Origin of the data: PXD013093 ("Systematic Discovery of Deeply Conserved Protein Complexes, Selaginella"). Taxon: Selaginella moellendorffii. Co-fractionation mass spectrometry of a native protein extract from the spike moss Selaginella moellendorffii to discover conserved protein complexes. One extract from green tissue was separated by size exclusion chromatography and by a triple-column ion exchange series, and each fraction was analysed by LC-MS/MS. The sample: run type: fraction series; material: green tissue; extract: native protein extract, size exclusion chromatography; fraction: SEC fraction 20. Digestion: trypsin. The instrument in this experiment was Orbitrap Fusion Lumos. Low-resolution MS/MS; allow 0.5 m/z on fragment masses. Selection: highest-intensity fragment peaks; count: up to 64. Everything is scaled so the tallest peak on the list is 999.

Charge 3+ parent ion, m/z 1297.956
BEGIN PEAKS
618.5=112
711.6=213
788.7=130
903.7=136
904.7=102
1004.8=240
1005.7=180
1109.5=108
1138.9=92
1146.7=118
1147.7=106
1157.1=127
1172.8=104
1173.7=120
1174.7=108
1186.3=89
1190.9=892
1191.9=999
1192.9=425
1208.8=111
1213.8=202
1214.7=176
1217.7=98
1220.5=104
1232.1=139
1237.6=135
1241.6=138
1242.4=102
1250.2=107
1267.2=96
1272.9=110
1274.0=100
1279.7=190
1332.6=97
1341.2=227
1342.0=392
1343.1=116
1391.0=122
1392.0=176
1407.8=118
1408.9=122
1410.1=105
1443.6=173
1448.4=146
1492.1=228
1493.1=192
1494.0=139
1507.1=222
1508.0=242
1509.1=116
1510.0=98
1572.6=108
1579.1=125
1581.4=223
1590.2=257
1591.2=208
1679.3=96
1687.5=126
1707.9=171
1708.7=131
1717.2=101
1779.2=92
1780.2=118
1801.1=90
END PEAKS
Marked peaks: none
Best candidate: unassigned